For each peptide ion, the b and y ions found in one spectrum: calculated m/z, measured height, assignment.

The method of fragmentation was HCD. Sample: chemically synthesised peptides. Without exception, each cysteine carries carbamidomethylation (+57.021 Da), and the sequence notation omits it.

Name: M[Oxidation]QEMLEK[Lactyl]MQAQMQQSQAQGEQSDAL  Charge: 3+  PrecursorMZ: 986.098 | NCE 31
[405.144,100.00] "b3"
[978.427,74.80] "b7"
[203.139,61.47] "y2"
[778.311,46.00] "b6"
[649.268,45.87] "b5"
[276.101,44.07] "b2"
[489.717,32.50] "b7^2"
[536.184,31.74] "b4"
[132.102,27.71] "y1"
[1109.468,27.05] "b8"
[533.257,24.33] "y5"
[847.379,23.90] "y8"
[1308.563,18.68] "b10"
[1436.622,17.21] "b11"
[405.198,17.15] "y4"
[619.267,16.30] "b9^2"
[912.393,14.56] "b14^2"
[318.166,14.37] "y3"
[555.237,11.40] "b8^2"
[955.909,11.36] "b15^2"
[1237.526,11.25] "b9"
[654.785,9.76] "b10^2"
[1261.566,9.25] "y12"
[848.364,8.39] "b13^2"
[1046.475,8.22] "y10"
[1567.662,2.93] "b12"
[918.416,2.81] "y9"

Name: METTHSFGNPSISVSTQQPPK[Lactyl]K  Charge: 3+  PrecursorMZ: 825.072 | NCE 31
[541.334,100.00] "y4"
[1005.409,30.81] "b9"
[985.531,29.08] "y8"
[1171.632,24.33] "y10"
[147.113,18.16] "y1"
[444.282,16.83] "y3"
[898.499,12.55] "y7"
[669.393,9.19] "y5"
[595.251,8.45] "b11^2"
[600.245,7.27] "b5"
[891.367,6.37] "b8"
[1084.600,5.94] "y9"
[695.309,5.92] "b13^2"
[551.735,5.74] "b10^2"
[1189.494,5.68] "b11"
[1302.578,5.62] "b12"
[347.229,5.51] "y2"
[687.277,4.73] "b6"
[834.345,3.63] "b7"
[1284.716,3.17] "y11"
[261.090,3.08] "b2"
[503.208,2.72] "b9^2"
[797.452,2.35] "y6"
[734.904,2.05] "y13^2"
[446.187,2.02] "b8^2"
[542.803,1.91] "y9^2"
[1063.994,1.68] "b20^2"
[744.843,1.48] "b14^2"
[893.970,1.26] "y16^2"
[1102.462,1.08] "b10"
[463.186,1.07] "b4"
[417.676,0.92] "b7^2"
[362.138,0.84] "b3"
[449.753,0.71] "y7^2"
[1056.540,0.63] "y19^2"
[1389.610,0.53] "b13"
[399.229,0.51] "y6^2"
[1488.679,0.46] "b14"
[788.359,0.32] "b15^2"
[1164.052,0.31] "b21^2"
[1371.748,0.23] "y12"

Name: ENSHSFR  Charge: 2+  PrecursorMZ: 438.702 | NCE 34
[175.119,100.00] "y1"
[409.219,12.05] "y3"
[633.310,6.85] "y5"
[546.278,6.62] "y4"
[322.187,5.49] "y2"
[273.643,3.21] "y4^2"
[244.093,2.51] "b2"

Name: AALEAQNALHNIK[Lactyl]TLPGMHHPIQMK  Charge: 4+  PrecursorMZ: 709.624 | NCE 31
[817.763,100.00] "y21^3"
[1175.581,95.80] "y10"
[588.294,89.89] "y10^2"
[143.081,86.77] "b2"
[616.349,62.40] "y5"
[385.208,53.81] "b4"
[256.166,52.78] "b3"
[860.777,50.00] "y22^3"
[753.408,45.85] "y6"
[795.418,40.99] "y13^2"
[147.113,30.98] "y1"
[713.384,29.15] "y18^3"
[977.511,28.59] "y16^2"
[890.466,23.58] "y7"
[695.360,23.55] "y12^2"
[794.084,22.89] "y20^3"
[278.153,22.05] "y2"
[851.960,17.64] "y14^2"
[1126.593,15.33] "y19^2"
[445.737,14.98] "y7^2"
[644.836,14.09] "y11^2"
[652.010,13.82] "y16^3"
[406.212,11.65] "y3"
[377.207,9.35] "y6^2"
[1034.053,9.03] "y17^2"
[456.245,8.17] "b5"
[539.768,7.23] "y9^2"
[1078.528,5.03] "y9"
[511.257,3.95] "y8^2"
[1226.141,3.64] "y21^2"
[1816.956,3.26] "y15"
[1190.622,2.67] "y20^2"
[606.324,1.74] "y15^3"
[568.309,1.70] "y14^3"
[1019.527,1.59] "b10"
[1246.654,1.49] "b12"
[510.267,1.05] "b10^2"
[623.831,1.02] "b12^2"

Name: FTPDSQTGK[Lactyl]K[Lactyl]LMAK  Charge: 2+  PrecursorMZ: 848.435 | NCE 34
[1020.576,100.00] "y8"
[919.528,89.11] "y7"
[147.113,69.19] "y1"
[1447.746,63.62] "y12"
[724.377,61.13] "y12^2"
[1350.693,60.40] "y11"
[218.150,53.86] "y2"
[1235.666,51.17] "y10"
[349.190,49.73] "y3"
[462.274,49.19] "y4"
[662.391,48.80] "y5"
[249.123,26.25] "b2"
[1148.634,16.81] "y9"
[777.341,14.49] "b7"

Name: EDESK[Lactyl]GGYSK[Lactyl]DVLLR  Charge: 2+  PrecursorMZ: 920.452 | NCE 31
[1179.637,100.00] "y10"
[902.531,65.77] "y7"
[175.119,64.26] "y1"
[661.268,47.73] "b5"
[1122.615,20.34] "y9"
[815.499,17.18] "y6"
[401.287,16.76] "y3"
[288.203,15.01] "y2"
[615.382,12.25] "y5"
[374.119,9.75] "b3"
[388.159,9.36] "b7^2"
[1065.594,8.70] "y8"
[1379.753,4.24] "y11"
[1466.785,3.92] "y12"
[733.896,3.87] "y12^2"
[670.778,3.15] "b11^2"
[500.355,2.88] "y4"
[938.374,2.55] "b8"
[533.301,1.66] "y8^2"

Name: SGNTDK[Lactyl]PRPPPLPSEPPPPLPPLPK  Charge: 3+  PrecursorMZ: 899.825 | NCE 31
[526.829,100.00] "y10^2"
[1052.650,69.58] "y10"
[858.545,60.21] "y8"
[1332.691,53.37] "b12"
[478.302,52.93] "y9^2"
[244.166,46.29] "y2"
[928.448,34.89] "b8"
[955.598,32.06] "y9"
[551.355,29.20] "y5"
[1645.818,28.20] "b15"
[147.113,24.63] "y1"
[429.776,18.71] "y8^2"
[1122.554,17.96] "b10"
[360.151,12.96] "b4"
[772.347,12.84] "b7"
[1268.725,9.20] "y12"
[666.849,7.95] "b12^2"
[1017.518,7.80] "b19^2"
[1012.091,7.57] "y19^2"
[1365.778,7.35] "y13"
[761.492,7.04] "y7"
[610.307,6.70] "b11^2"
[561.781,6.52] "b10^2"
[885.514,6.23] "y17^2"
[1219.607,4.55] "b11"
[683.392,4.46] "y13^2"
[871.939,3.67] "b16^2"
[823.413,3.39] "b15^2"
[357.250,2.99] "y3"
[513.254,2.93] "b9^2"
[1516.775,2.48] "b14"
[675.294,2.44] "b6"
[1181.693,2.07] "y11"
[145.061,1.85] "b2"
[1305.718,1.71] "y24^2"
[454.302,1.67] "y4"
[1429.743,0.90] "b13"

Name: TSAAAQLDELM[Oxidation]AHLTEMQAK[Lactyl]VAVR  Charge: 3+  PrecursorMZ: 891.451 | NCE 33
[1204.635,100.00] "y10"
[175.119,99.07] "y1"
[1317.719,71.73] "y11"
[260.124,56.25] "b3"
[1015.506,47.95] "y17^2"
[1072.048,43.46] "y18^2"
[1454.778,42.07] "y12"
[331.161,39.23] "b4"
[1103.588,36.28] "y9"
[1525.816,31.67] "y13"
[1171.596,29.71] "y20^2"
[974.545,25.98] "y8"
[345.224,25.63] "y3"
[843.505,25.15] "y7"
[1136.077,21.75] "y19^2"
[727.893,21.44] "y12^2"
[715.446,20.45] "y6"
[189.087,20.39] "b2"
[644.409,18.64] "y5"
[444.293,17.79] "y4"
[402.198,16.14] "b5"
[836.929,16.06] "y14^2"
[957.992,15.22] "y16^2"
[893.471,13.09] "y15^2"
[530.257,11.46] "b6"
[1207.114,10.75] "y21^2"
[1249.617,8.17] "b23^2"
[887.411,7.52] "b9"
[1242.633,7.13] "y22^2"
[1672.851,6.81] "y14"
[1164.564,6.03] "b21^2"
[274.187,4.75] "y2"

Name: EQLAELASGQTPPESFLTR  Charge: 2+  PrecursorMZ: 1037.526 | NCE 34
[946.499,100.00] "y8"
[1319.659,50.29] "y12"
[1390.696,45.36] "y13"
[1232.627,32.13] "y11"
[258.108,30.57] "b2"
[1047.547,27.81] "y9"
[175.119,21.37] "y1"
[1503.780,19.21] "y14"
[623.351,16.24] "y5"
[371.193,14.51] "b3"
[1632.823,12.65] "y15"
[849.446,8.74] "y7"
[442.230,8.29] "b4"
[571.272,7.93] "b5"
[1175.605,7.91] "y10"
[389.251,6.04] "y3"
[1703.860,5.95] "y16"
[276.167,5.88] "y2"
[684.356,5.80] "b6"
[536.319,5.27] "y4"
[755.393,4.93] "b7"
[1816.944,2.46] "y17"
[842.425,1.95] "b8"

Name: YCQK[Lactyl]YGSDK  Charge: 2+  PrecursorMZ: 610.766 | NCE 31
[569.257,100.00] "y5"
[406.193,79.05] "y4"
[769.373,79.00] "y6"
[897.431,75.05] "y7"
[385.190,51.90] "y6^2"
[147.113,39.36] "y1"
[262.140,35.38] "y2"
[349.172,25.54] "y3"
[285.132,5.06] "y5^2"
[449.219,3.93] "y7^2"
[529.235,2.02] "y8^2"
[815.339,1.37] "b5"

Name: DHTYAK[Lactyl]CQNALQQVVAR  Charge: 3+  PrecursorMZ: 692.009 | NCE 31
[700.410,100.00] "y6"
[813.494,63.38] "y7"
[572.352,51.71] "y5"
[788.357,40.70] "b6"
[253.093,37.23] "b2"
[444.293,32.15] "y4"
[345.224,31.37] "y3"
[884.531,30.64] "y8"
[246.156,30.62] "y2"
[998.574,29.10] "y9"
[588.241,28.61] "b5"
[175.119,23.43] "y1"
[517.204,10.78] "b4"
[354.141,10.60] "b3"
[394.682,10.27] "b6^2"
[1126.633,6.52] "y10"
[474.698,3.10] "b7^2"
[350.709,1.75] "y6^2"
[860.944,1.03] "y14^2"
[286.679,0.84] "y5^2"
[538.727,0.64] "b8^2"
[643.835,0.52] "y11^2"
[948.388,0.51] "b7"
[631.267,0.49] "b10^2"
[1261.527,0.35] "b10"
[442.769,0.34] "y8^2"
[127.050,0.34] "b2^2"
[687.809,0.32] "b11^2"
[950.455,0.22] "b16^2"

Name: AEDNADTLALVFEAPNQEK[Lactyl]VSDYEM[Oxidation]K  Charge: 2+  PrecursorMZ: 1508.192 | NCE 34
[788.313,100.00] "y6"
[1555.694,97.71] "y12"
[901.390,69.24] "b9"
[586.254,38.33] "y4"
[830.353,38.28] "b8"
[1087.498,37.99] "y8"
[1626.732,36.25] "y13"
[501.194,35.25] "b5"
[294.148,32.08] "y2"
[616.221,29.08] "b6"
[430.157,28.93] "b4"
[717.269,25.46] "b7"
[887.382,25.24] "y7"
[1902.843,16.87] "y15"
[147.113,14.29] "y1"
[201.087,13.87] "b2"
[1014.474,13.32] "b10"
[701.281,11.08] "y5"

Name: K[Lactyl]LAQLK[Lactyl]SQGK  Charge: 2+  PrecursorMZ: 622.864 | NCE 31
[931.521,100.00] "y8"
[314.207,47.97] "b2"
[385.245,35.89] "b3"
[419.225,32.67] "y4"
[732.425,27.98] "y6"
[860.484,25.24] "y7"
[619.341,23.68] "y5"
[204.134,19.59] "y2"
[1044.605,18.93] "y9"
[513.303,8.92] "b4"
[626.387,8.58] "b5"
[332.193,8.29] "y3"
[147.113,7.06] "y1"
[466.264,2.64] "y8^2"
[913.535,2.07] "b7"
[826.503,1.87] "b6"
[310.174,1.43] "y5^2"
[522.806,0.81] "y9^2"
[1098.615,0.56] "b9"
[366.716,0.42] "y6^2"
[1041.594,0.39] "b8"
[457.271,0.27] "b7^2"
[430.745,0.26] "y7^2"

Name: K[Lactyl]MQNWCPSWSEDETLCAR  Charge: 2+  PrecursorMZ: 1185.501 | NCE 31
[175.119,100.00] "y1"
[460.222,81.64] "b3"
[760.345,62.21] "b5"
[332.164,38.38] "b2"
[620.318,37.18] "y5"
[574.265,30.71] "b4"
[519.271,14.61] "y4"
[1910.780,12.66] "y15"
[725.817,11.12] "y12^2"
[246.156,11.04] "y2"
[1017.428,7.16] "b7"